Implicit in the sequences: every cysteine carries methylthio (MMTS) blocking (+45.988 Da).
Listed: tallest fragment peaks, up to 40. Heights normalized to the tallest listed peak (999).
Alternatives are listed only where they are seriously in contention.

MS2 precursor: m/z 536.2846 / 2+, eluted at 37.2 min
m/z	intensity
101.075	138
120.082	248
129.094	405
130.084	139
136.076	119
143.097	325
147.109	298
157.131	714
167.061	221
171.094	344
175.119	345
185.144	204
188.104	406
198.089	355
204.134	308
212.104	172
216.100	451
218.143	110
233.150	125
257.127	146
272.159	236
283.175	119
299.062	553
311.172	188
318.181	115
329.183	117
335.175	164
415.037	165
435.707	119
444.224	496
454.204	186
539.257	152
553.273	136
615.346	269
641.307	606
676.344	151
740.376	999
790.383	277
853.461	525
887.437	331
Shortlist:
#1 AIPNNQVMGK, 0.99
Mods: none
Molecular formula: C45H78N14O14S
Calculated mass: 1070.5543 Da
Explained intensity: 25%
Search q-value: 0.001
Species: Gallus gallus
Residues whose order the peaks leave open: A1-I2, N5-V7, G9-K10
Fragment annotation:
* 157.131 = a2
* 204.134 = y2
* 335.175 = y3
* 435.707 = y8-NH3^2+
* 444.224 = y8^2+
* 454.204 = internal PNNQ
* 553.273 = internal PNNQV
* 676.344 = y6
* 790.383 = y7
* 887.437 = y8

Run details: Species sampled: Gallus gallus. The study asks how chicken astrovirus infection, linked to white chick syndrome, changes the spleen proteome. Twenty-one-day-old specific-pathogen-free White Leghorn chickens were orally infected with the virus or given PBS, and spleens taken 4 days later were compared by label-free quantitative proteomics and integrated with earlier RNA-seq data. Conditions of this sample: strain: specific-pathogen-free White Leghorn; material: spleen; time: 4 days post-infection. Proteolysis was carried out with trypsin. Source instrument: Q Exactive.